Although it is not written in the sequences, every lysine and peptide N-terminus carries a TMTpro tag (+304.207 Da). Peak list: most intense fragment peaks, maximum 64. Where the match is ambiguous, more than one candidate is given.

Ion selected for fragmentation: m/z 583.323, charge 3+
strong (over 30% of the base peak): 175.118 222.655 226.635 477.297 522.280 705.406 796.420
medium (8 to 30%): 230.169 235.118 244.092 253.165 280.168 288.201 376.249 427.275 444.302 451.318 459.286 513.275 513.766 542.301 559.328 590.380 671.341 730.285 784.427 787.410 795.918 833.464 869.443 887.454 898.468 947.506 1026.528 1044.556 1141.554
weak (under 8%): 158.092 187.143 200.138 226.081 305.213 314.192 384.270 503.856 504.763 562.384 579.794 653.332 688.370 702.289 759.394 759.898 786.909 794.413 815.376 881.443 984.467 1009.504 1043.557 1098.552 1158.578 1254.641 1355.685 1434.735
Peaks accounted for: y1-NH3 (158.092), y1 (175.118), y3^2 (222.655), internal DQ (244.092), y4^2 (280.168), tag ion (305.213), y2-NH3 (314.192), b1 (376.249), y3-NH3 (427.275), y3 (444.302), b2-H2O (459.286), b2 (477.297), y8-H2O^2 (513.275), y8-NH3^2 (513.766), y8^2 (522.280), y4-NH3 (542.301), y4 (559.328), a3 (562.384), y9^2 (579.794), b3 (590.380), y5-NH3 (671.341), y5 (688.370), b4 (705.406), y6-NH3 (784.427), b5 (833.464), y7-NH3 (898.468), b6 (947.506), y8-NH3 (1026.528), y8 (1043.557), y8 13C (1044.556), y9-NH3 (1141.554), y9 (1158.578), y10-NH3 (1254.641), y11-NH3 (1355.685)
Rank 1: ATIDQNLEDLRR
ID confidence: confident, 99%
Other possibilities: none found
Calculated monoisotopic mass: 1746.9549 Da
Explained intensity: 63%
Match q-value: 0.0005
Source protein: Apolipoprotein A-IV (Apoa4, P06728)
Residues: 210-221
Order not shown by the fragments: L10-R11

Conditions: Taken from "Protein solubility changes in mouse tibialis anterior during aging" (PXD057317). The sample analysed here came from Mus musculus. Conditions of this sample: material: tibialis anterior muscle; fraction: 54. The protease here was trypsin. Measured on Orbitrap Exploris 480 (HCD).